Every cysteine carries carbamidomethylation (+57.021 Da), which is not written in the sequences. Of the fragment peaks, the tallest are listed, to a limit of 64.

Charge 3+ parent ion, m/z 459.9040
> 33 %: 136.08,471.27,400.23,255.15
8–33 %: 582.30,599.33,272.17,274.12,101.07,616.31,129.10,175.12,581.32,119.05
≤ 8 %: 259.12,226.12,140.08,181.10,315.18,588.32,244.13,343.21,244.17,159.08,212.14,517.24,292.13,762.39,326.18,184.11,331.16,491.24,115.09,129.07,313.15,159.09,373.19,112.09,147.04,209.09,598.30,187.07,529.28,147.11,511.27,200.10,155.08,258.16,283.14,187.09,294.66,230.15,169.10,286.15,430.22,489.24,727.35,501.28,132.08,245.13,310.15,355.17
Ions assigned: {"101.07": "imm(Q)", "112.09": "imm(R-NH3)", "129.07": "int. AG", "136.08": "imm(Y)", "159.09": "imm(W)", "169.10": "int. AP", "175.12": "y1", "200.10": "int. QA", "226.12": "b2-H2O", "244.13": "b2", "255.15": "y2-NH3", "258.16": "int. WV-CO", "259.12": "b4(2+)", "272.17": "y2", "274.12": "int. SW", "286.15": "int. WV", "292.13": "int. YQ", "313.15": "b3-H2O", "326.18": "y3-NH3", "331.16": "b3", "343.21": "y3", "373.19": "y7-NH3(2+)", "400.23": "y4", "471.27": "y5", "489.24": "a4", "501.28": "int. KSWV", "517.24": "b4", "582.30": "y6-NH3", "588.32": "a5", "598.30": "b5-H2O", "599.33": "y6", "616.31": "b5", "762.39": "y7"}
First choice: DKSWVYQAGAPR (firm, 99%)
Formula: C62H92N18O18
Matched intensity: 81%
From protein: Uncharacterized protein (FUT82_14265, A0A0B7GWS4)
Order taken from the database: D1-K2

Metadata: Recorded for this sample: material: cell pellet. Protease used: trypsin. The peptides were measured on Q Exactive.